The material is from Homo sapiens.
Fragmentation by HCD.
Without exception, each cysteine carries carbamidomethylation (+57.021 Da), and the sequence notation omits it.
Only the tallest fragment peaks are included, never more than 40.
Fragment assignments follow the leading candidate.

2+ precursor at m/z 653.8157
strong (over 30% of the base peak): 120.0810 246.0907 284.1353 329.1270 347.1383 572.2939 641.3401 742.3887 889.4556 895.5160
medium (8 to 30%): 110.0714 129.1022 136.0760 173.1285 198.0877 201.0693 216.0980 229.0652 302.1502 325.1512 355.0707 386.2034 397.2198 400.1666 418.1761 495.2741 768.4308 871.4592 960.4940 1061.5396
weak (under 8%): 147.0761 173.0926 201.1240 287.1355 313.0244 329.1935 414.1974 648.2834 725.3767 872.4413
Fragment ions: 110.0714 = immonium H | 120.0810 = immonium F | 147.0761 = y1 | 173.0926 = internal-TA | 198.0877 = internal-NT-H2O | 216.0980 = internal-NT | 229.0652 = b2-NH3 | 246.0907 = b2 | 284.1353 = y2 | 287.1355 = internal-NTA | 329.1270 = b3-H2O | 347.1383 = b3 | 397.2198 = y3 | 400.1666 = b4-H2O | 418.1761 = b4 | 495.2741 = internal-PFLH | 641.3401 = y5 | 648.2834 = b6-H2O | 742.3887 = y6 | 889.4556 = y7 | 960.4940 = y8 | 1061.5396 = y9
Assignment: MNTAFTPFLHQ [very strong, 99%]
Formula: C60H87N15O16S | Monoisotopic mass: 1305.6176 Da | Source protein: Folliculin (FLCN, Q8NFG4) | Species: Homo sapiens